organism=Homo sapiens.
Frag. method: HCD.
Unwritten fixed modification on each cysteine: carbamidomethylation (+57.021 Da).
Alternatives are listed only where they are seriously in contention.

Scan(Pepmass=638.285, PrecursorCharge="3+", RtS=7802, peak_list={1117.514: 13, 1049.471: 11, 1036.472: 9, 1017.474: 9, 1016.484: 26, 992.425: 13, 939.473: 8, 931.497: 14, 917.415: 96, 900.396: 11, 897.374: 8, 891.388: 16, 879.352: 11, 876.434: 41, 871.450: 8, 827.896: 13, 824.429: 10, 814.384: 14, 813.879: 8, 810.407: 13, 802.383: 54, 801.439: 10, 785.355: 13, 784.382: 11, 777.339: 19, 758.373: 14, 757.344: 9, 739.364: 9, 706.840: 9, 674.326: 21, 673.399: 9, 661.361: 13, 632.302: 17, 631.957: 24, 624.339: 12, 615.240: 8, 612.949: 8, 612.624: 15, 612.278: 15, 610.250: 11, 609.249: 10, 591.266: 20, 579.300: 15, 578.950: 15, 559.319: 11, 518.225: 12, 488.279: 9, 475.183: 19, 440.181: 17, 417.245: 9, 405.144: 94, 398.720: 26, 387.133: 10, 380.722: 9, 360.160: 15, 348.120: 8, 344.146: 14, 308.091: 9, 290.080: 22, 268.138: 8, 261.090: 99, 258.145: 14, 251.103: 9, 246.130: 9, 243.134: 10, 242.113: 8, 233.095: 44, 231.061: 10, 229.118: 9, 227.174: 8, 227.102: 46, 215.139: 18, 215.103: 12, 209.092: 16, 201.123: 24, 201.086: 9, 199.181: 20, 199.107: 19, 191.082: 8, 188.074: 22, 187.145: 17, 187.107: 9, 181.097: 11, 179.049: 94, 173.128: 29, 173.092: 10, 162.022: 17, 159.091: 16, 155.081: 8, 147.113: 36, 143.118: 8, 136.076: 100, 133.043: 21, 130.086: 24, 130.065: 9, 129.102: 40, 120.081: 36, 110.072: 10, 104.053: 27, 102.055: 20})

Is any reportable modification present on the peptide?
None to report.

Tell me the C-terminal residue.
Cysteine, written C.

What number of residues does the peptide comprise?
Peptide length = 16 residues.

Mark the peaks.
mz,ion
102.055,immonium E
104.053,immonium M
133.043,immonium C(cam)
136.076,immonium Y
155.081,internal AT-H2O
173.092,internal AT
173.128,internal TV-CO
179.049,y1
187.107,internal VD-CO
199.107,internal PE-CO
201.123,internal TV
209.092,internal PE-H2O
215.103,internal VD
227.102,internal PE
229.118,internal EV
233.095,a2
251.103,internal YS
261.090,b2
290.080,y2-H2O
308.091,y2
344.146,internal EVD
360.160,b3
387.133,y3-H2O
405.144,y3
475.183,b4
518.225,y4
674.326,y5
777.339,y13^2
784.382,y6-H2O
785.355,y6-NH3
802.383,y6
879.352,b8-H2O
891.388,y15^2
897.374,b8
900.396,y7-NH3
917.415,y7
1016.484,y8
1117.514,y9

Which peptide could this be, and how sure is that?
MEVDYSATVDQRLPEC
Posterior probability: 99%